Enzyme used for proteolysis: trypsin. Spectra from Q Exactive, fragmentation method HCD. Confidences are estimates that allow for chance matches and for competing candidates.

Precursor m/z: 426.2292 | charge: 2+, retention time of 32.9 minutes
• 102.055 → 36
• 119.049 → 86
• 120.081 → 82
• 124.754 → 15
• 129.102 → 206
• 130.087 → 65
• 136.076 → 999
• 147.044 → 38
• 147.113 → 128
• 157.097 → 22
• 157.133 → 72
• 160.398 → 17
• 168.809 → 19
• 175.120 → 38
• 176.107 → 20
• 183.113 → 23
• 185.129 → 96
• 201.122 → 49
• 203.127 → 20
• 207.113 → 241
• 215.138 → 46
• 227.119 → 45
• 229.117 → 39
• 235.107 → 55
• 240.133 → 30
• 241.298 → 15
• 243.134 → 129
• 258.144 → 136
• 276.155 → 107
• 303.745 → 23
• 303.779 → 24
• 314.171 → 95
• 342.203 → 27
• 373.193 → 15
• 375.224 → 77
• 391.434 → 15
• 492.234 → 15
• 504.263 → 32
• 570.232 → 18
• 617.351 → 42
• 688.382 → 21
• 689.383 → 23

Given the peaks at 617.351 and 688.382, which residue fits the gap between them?
For a gap of 71.031, the match is alanine (A), with residue mass 71.037.

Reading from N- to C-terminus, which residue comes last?
It is lysine (K).

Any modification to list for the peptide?
No reportable modification.

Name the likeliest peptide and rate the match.
YALEVEK
Estimated probability: 99%

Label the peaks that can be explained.
102.055	imm E
129.102	y1-H2O
130.087	y1-NH3
136.076	imm Y
147.113	y1
157.133	int(AL-CO)
185.129	int(AL)
201.122	int(EV-CO)
207.113	a2
215.138	int(LE-CO)
229.117	int(EV)
235.107	b2
243.134	int(LE)
258.144	y2-H2O
276.155	y2
314.171	int(ALE)
342.203	int(LEV)
375.224	y3
504.263	y4
617.351	y5
688.382	y6

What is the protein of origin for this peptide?
ATP-citrate synthase (Q6AWP8), residues 1018 to 1024; it is shared, with other genes numbering 1.

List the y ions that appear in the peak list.
y1, y2, y3, y4, y5 and y6.

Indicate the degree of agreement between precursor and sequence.
Calculated m/z 426.2291 implies an error of +0.2 ppm.